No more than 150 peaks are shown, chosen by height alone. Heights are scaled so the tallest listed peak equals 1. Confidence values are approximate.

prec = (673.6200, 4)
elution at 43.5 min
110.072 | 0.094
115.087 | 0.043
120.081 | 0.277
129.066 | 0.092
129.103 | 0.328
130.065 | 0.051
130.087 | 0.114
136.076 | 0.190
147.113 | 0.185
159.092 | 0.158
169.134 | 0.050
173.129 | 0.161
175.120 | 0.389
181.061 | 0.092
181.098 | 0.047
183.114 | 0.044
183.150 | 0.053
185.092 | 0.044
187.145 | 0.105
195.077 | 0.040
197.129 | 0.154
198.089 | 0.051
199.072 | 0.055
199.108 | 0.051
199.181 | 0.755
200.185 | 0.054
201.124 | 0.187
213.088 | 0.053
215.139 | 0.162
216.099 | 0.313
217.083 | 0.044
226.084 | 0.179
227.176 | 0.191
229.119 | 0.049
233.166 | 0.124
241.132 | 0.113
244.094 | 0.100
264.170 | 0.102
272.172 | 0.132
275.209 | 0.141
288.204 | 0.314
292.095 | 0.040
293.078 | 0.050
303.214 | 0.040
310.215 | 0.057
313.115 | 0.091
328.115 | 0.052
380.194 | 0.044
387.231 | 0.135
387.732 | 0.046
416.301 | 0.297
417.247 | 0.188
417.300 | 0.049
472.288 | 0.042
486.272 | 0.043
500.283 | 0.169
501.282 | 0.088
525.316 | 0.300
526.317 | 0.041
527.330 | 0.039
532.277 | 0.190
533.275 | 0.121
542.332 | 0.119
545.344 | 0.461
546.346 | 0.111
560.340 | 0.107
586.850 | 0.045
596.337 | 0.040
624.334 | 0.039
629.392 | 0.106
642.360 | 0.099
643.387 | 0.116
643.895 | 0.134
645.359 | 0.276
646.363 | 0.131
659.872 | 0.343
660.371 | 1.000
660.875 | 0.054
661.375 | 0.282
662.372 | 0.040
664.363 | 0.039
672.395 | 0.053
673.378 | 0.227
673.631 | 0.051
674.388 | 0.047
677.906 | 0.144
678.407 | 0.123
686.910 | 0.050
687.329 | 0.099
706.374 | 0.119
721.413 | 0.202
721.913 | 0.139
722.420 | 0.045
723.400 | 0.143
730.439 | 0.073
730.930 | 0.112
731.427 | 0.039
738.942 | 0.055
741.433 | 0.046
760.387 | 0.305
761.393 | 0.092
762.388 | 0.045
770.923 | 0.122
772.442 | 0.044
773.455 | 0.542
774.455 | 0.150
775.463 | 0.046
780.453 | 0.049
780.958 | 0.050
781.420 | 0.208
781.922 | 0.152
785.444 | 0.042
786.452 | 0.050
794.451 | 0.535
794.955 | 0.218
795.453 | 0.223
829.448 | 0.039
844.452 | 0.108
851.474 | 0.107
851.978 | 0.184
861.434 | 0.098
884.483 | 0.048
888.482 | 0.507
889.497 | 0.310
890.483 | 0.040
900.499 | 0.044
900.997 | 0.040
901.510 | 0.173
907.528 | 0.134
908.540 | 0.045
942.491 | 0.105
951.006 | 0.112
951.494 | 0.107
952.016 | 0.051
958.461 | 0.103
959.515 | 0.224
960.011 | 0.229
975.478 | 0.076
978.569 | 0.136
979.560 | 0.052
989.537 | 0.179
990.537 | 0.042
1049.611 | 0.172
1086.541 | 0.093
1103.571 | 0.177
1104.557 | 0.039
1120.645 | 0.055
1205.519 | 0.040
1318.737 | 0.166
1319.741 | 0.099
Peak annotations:
| m/z | ion |
|---|---|
| 660.371 | y5+ |
| 773.455 | y6+ |
| 794.451 | b13++ |
| 888.482 | y7+ |
| 545.344 | y4+ |
| 129.103 | y1-H2O+ |
| 416.301 | y3+ |
| 661.375 | y5+ isotope |
| 120.081 | F immonium |
| 960.011 | b16++ isotope |
| 959.515 | b16++ |
| 795.453 | b13++ 2nd isotope |
| 794.955 | b13++ isotope |
| 721.413 | b12-H2O++ |
| 147.113 | y1+ |
| 851.978 | b14++ isotope |
| 989.537 | y8+ |
| 1103.571 | y9+ |
| 500.283 | b4+ |
| 774.455 | y6+ isotope |
| 677.906 | b11-H2O++ |
| 721.913 | b12-H2O++ isotope |
| 387.231 | y6++ |
| 643.895 | b10++ isotope |
| 678.407 | b11-H2O++ isotope |
| 643.387 | b10++ |
| 130.087 | y1-NH3+ |
| 241.132 | b2-NH3+ |
| 951.006 | b16-NH3++ |
| 546.346 | y4+ isotope |
| 851.474 | b14++ |
| 264.170 | y4-H2O++ |
| 642.360 | y5-H2O+ |
| 1086.541 | y9-NH3+ |
| 501.282 | b4+ isotope |
| 686.910 | b11++ |
| 417.300 | y3+ isotope |
| 387.732 | y6++ isotope |
| 775.463 | y6+ 2nd isotope |
| 722.420 | b12-H2O++ 2nd isotope |
| 586.850 | b9++ |
| 990.537 | y8+ isotope |
| 472.288 | a4+ |
| 785.444 | b13-H2O++ |
| 303.214 | y2+ |
| 527.330 | y4-H2O+ |
Candidate: TRLEKFRQLLSSQNTDLDELRK with an M+1 precursor [85%]; something else [15%]
Formula: C115H196N36O38
Theoretical neutral mass: 2689.4511 Da
Share of listed intensity explained: 42%
Species: Homo sapiens
Neutral mass: 2690.451 Da (M+1 peak)
Order taken from the database: T1-E4, K5-L9, S12-Q13

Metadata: The sample was obtained from Homo sapiens. For digestion, trypsin was used. For these spectra the fragmentation method was HCD.